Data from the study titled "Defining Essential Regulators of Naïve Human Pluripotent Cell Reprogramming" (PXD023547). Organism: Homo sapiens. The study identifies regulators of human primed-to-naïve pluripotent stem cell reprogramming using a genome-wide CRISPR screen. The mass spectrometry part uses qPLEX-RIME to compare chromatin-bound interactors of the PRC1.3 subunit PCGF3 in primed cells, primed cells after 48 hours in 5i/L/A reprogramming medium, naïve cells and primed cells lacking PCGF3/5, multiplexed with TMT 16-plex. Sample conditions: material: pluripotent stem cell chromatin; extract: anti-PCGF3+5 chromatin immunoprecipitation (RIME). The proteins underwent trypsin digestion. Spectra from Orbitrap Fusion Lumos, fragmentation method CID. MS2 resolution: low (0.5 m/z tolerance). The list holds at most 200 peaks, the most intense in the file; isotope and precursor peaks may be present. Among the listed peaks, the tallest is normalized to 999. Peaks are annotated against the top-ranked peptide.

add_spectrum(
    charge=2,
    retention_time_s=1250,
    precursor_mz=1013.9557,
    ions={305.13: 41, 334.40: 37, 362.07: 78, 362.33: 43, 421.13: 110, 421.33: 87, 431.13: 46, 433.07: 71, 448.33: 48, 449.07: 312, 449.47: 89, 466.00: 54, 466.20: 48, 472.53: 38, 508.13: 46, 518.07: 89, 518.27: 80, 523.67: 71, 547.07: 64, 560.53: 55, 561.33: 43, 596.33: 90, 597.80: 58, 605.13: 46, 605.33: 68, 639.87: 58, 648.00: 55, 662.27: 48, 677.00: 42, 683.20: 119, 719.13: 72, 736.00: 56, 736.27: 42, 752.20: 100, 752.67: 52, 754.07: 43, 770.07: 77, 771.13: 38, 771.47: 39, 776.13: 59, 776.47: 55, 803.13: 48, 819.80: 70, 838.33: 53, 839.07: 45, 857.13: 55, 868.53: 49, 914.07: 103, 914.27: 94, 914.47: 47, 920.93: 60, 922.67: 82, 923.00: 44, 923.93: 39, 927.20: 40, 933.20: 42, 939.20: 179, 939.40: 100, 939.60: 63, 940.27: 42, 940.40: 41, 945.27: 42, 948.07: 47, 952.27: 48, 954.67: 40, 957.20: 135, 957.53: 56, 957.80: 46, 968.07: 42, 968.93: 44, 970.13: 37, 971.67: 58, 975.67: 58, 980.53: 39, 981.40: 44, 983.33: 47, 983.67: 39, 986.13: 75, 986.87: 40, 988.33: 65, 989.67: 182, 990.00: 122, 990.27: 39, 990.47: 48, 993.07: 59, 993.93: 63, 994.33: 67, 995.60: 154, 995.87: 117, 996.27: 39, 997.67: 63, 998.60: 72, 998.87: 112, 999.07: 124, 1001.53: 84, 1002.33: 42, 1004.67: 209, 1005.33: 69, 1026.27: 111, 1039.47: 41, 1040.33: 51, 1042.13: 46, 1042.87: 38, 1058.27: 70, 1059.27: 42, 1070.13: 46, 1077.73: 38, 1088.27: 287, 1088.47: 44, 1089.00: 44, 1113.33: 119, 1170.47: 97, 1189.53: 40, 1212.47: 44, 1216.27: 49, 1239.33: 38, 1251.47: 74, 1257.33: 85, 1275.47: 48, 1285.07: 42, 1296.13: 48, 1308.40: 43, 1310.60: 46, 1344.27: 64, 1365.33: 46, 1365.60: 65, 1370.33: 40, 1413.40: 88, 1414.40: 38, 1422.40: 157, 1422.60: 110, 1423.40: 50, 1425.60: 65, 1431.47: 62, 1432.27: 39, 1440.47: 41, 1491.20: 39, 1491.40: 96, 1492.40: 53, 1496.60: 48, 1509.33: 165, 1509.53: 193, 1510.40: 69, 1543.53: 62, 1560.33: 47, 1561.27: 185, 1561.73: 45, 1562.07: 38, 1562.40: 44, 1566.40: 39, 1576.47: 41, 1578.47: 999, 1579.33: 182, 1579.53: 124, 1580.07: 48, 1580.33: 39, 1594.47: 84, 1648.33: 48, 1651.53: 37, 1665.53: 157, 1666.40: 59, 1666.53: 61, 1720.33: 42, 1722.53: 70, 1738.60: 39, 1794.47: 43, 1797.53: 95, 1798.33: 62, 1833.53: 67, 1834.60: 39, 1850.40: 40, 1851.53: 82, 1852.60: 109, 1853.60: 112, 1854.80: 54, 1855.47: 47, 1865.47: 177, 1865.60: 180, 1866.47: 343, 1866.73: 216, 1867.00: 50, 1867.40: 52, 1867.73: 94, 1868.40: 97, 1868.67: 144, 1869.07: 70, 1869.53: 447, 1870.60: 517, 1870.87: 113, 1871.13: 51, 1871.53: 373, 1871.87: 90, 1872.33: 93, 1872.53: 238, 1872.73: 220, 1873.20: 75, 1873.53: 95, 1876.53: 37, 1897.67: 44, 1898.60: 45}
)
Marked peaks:
| m/z | ion |
|---|---|
| 433.07 | y(5) |
| 683.20 | y(7) +SY |
| 857.13 | y(9) +SS |
| 914.27 | y(10) +G |
| 1088.27 | y(12) +SS |
| 1308.40 | y(14) +GY |
| 1365.33 | y(15) +G |
| 1422.40 | y(16) +G |
| 1509.53 | y(17) +S |
| 1578.47 | y(18) +S[-18.0106] |
| 1665.53 | y(19) +S |
| 362.07 | b(1) +[+304.2071]-G |
| 449.07 | b(2) +S |
| 518.07 | b(3) +S[-18.0106] |
| 605.13 | b(4) +S |
| 662.27 | b(5) +G |
| 719.13 | b(6) +G |
| 776.13 | b(7) +G |
| 939.20 | b(8) +Y |
| 1026.27 | b(9) +S |
| 1113.33 | b(10) +S |
| 1170.47 | b(11) +G |
| 1257.33 | b(12) +S |
| 1431.47 | b(14) +SS |
| 1594.47 | b(15) +Y |
| 1651.53 | b(16) +G |
| 1738.60 | b(17) +S |
| 1852.60 | b(19) +GG |
| 752.20 | y(8)-H2O |
| 983.33 | y(11)-H2O |
| 1491.40 | y(17)-H2O |
| 431.13 | b(2)-H2O |
| 1413.40 | b(14)-H2O |
| 1576.47 | b(15)-H2O |
| 421.13 | a(2) |
| 1004.67 | parent-H2O²⁺ |
| 1414.40 | b(14)-H2O iso1 |
| 1432.27 | b(14) iso1 |
| 1510.40 | y(17) iso1 |
| 1579.33 | y(18) iso1 |
| 1666.40 | y(19) iso1 |
| 1853.60 | b(19) iso1 |
Assignment: [+304.2071]-GSS[-18.0106]SGGGYSSGSSSYGSGGR
Confidence: low
Other candidates: [+304.2071]-GS[-18.0106]SSGGGYSSGSSSYGSGGR [very low]; [+304.2071]-GSSS[-18.0106]GGGYSSGSSSYGSGGR [very low]
Localization is not certain.
Precursor neutral mass: 2025.897 Da